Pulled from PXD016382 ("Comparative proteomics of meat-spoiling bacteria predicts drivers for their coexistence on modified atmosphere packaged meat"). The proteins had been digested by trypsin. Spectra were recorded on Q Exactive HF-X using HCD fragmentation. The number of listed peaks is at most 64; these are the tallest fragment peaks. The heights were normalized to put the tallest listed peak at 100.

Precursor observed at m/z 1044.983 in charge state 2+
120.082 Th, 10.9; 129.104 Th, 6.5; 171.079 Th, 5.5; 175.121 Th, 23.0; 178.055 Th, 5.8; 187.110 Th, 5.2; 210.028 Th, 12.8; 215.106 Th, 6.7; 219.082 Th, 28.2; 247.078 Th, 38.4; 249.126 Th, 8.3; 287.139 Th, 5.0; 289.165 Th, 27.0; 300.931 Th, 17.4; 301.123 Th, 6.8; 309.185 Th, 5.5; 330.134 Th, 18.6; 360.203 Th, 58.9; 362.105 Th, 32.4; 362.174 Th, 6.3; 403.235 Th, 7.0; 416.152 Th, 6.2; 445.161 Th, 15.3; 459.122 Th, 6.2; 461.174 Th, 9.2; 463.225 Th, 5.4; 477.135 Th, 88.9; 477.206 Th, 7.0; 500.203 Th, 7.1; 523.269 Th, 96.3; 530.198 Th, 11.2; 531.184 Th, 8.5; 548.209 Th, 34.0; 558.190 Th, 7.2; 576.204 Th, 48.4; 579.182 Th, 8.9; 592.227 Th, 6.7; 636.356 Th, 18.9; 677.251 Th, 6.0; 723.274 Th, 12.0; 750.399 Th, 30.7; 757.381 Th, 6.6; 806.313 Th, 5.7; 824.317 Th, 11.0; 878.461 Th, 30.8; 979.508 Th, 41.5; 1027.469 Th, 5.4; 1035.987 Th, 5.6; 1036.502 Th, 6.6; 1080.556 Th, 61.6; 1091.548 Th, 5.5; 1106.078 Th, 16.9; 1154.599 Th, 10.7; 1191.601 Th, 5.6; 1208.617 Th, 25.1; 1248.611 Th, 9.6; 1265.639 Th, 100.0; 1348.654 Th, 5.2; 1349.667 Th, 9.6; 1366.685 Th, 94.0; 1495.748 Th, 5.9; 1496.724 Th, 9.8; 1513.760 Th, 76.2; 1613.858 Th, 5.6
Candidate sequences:
1) DMDDVFTGQTTQNIYANR (confidence 99%)
PTMs: none | Theoretical neutral mass: 2087.9218 Da | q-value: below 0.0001 | Measured neutral mass: 2087.951 Da | Order not fixed by the main ion series: D1-M2
Fragment assignments:
120.082 Th, 10.9 = immonium F; 129.104 Th, 6.5 = unknown; 171.079 Th, 5.5 = unknown; 175.121 Th, 23.0 = y1+; 178.055 Th, 5.8 = unknown; 187.110 Th, 5.2 = int. DV-CO; 210.028 Th, 12.8 = unknown; 215.106 Th, 6.7 = int. DV; 219.082 Th, 28.2 = a2+; 247.078 Th, 38.4 = b2+; 249.126 Th, 8.3 = int. FT; 287.139 Th, 5.0 = int. TGQ; 289.165 Th, 27.0 = y2+; 300.931 Th, 17.4 = unknown; 301.123 Th, 6.8 = unknown; 309.185 Th, 5.5 = unknown; 330.134 Th, 18.6 = int. DDV; 360.203 Th, 58.9 = y3+; 362.105 Th, 32.4 = b3+; 362.174 Th, 6.3 = int. DVF; 403.235 Th, 7.0 = unknown; 416.152 Th, 6.2 = unknown; 445.161 Th, 15.3 = unknown; 459.122 Th, 6.2 = b4-H2O+; 461.174 Th, 9.2 = int. MDDV; 463.225 Th, 5.4 = int. DVFT; 477.135 Th, 88.9 = b4+; 477.206 Th, 7.0 = int. DDVF; 500.203 Th, 7.1 = unknown; 523.269 Th, 96.3 = y4+; 530.198 Th, 11.2 = unknown; 531.184 Th, 8.5 = unknown; 548.209 Th, 34.0 = a5+; 558.190 Th, 7.2 = b5-H2O+; 576.204 Th, 48.4 = b5+; 579.182 Th, 8.9 = unknown; 592.227 Th, 6.7 = unknown; 636.356 Th, 18.9 = y5+; 677.251 Th, 6.0 = unknown; 723.274 Th, 12.0 = b6+; 750.399 Th, 30.7 = y6+; 757.381 Th, 6.6 = y13++; 806.313 Th, 5.7 = b7-H2O+; 824.317 Th, 11.0 = b7+; 878.461 Th, 30.8 = y7+; 979.508 Th, 41.5 = y8+; 1027.469 Th, 5.4 = unknown; 1035.987 Th, 5.6 = unknown; 1036.502 Th, 6.6 = unknown; 1080.556 Th, 61.6 = y9+; 1091.548 Th, 5.5 = unknown; 1106.078 Th, 16.9 = unknown; 1154.599 Th, 10.7 = unknown; 1191.601 Th, 5.6 = y10-NH3+; 1208.617 Th, 25.1 = y10+; 1248.611 Th, 9.6 = y11-NH3+; 1265.639 Th, 100.0 = y11+; 1348.654 Th, 5.2 = unknown; 1349.667 Th, 9.6 = y12-NH3+; 1366.685 Th, 94.0 = y12+; 1495.748 Th, 5.9 = y13-H2O+; 1496.724 Th, 9.8 = y13-NH3+; 1513.760 Th, 76.2 = y13+; 1613.858 Th, 5.6 = unknown